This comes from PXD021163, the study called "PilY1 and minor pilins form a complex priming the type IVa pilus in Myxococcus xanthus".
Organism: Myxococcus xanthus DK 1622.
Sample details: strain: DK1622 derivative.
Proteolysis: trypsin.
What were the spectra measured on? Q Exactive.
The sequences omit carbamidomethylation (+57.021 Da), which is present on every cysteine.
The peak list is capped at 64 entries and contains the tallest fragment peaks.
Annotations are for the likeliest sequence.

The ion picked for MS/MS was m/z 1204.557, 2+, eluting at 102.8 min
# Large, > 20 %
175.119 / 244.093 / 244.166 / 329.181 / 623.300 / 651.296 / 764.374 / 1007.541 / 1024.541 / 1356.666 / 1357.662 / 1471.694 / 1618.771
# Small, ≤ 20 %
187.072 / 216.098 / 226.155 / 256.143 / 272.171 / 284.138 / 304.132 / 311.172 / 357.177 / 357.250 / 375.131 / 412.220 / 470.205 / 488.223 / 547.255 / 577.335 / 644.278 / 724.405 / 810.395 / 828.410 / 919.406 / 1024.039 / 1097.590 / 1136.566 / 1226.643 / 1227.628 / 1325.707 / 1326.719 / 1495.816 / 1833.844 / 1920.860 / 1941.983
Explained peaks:
  187.072 b2
  216.098 a3
  226.155 y2-18
  244.093 b3
  244.166 y2
  256.143 internal PW-28
  284.138 internal PW
  329.181 a4
  357.177 b4
  357.250 y3
  470.205 b5-18
  488.223 b5
  577.335 y5
  644.278 b7-18
  651.296 internal PWFGY
  724.405 y6
  764.374 internal PWFGYI
  919.406 b9-18
  1007.541 y8
  1136.566 y9
  1356.666 y11
  1357.662 y11 iso1
  1471.694 y12
  1618.771 y13
  1833.844 y15
  1920.860 y16
Best hit: GEGIMSSQFDGYEPWFGYIPK
Estimated confidence: 0.90
Competing matches: none
Modified residues: none
Monoisotopic mass: 2407.0831 Da
Share of listed intensity explained: 72%
Cleavages seen: 14 of 20
Protein: Large ribosomal subunit assembly factor BipA (typA, Q1D6Z7)
Protein positions: 463-483
Protein's organism: Myxococcus xanthus
Precursor neutral mass: 2407.099 Da